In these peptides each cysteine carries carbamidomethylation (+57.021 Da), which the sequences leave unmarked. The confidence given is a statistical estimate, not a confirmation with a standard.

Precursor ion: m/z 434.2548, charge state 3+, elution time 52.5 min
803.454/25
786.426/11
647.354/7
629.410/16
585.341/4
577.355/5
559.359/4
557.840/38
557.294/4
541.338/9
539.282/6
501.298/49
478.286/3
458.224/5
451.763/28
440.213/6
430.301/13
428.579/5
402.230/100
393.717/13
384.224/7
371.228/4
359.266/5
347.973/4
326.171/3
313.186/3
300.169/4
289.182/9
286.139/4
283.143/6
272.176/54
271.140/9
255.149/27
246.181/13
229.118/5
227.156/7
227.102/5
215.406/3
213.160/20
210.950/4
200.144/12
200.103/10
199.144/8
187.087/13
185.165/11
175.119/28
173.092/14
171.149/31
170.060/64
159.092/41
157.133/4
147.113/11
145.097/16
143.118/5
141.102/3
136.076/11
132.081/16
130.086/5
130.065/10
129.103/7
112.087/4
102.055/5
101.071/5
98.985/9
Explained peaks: 175.119 [y1+ +R], 478.286 [y3+ +FR], 577.355 [y4+ +V], 289.182 [y4++], 803.454 [y6+ +PE], 402.230 [y6++], 451.763 [y7++ +V], 501.298 [y8++ +V], 557.840 [y9++ +I], 300.169 [b2+ +WI], 786.426 [y6-NH3+], 393.717 [y6-NH3++], 272.176 [a2+], 428.579 [p-NH3+++], 171.149 [internal VV-CO], 185.165 [internal IV-CO], 199.144 [internal VV], 213.160 [internal IV], 227.102 [internal PE], 229.118 [internal EV], 326.171 [internal VPE], 102.055 [E immonium], 112.087 [R-NH3 immonium], 159.092 [W immonium]
Matches:
1. WIVVPEVFRR | 0.99
Modified residues: none | Molecular formula: C63H97N17O13 | Calculated monoisotopic mass: 1299.7452 Da | Precursor mass error: -2.0 ppm | Explained intensity: 57% | Bonds covered: 7 of 9 | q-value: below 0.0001 | Taxon: Frankia alni | Stretches of unproven order: P5-E6, F8-R9
Apparently also in the isolation window: TAVVEGLAQAIVK, charge 3, m/z 433.59; its peaks: 147.113 [y1+], 173.092 [b2+], 246.181 [y2+], 359.266 [y3+], 371.228 [b4+], 430.301 [y4+], 557.294 [b6+]

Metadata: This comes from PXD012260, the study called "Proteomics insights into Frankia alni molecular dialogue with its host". Origin (species): Frankia alni ACN14a. Sample details: strain: ACN14a. The proteins underwent trypsin digestion. The spectra were recorded on Q Exactive.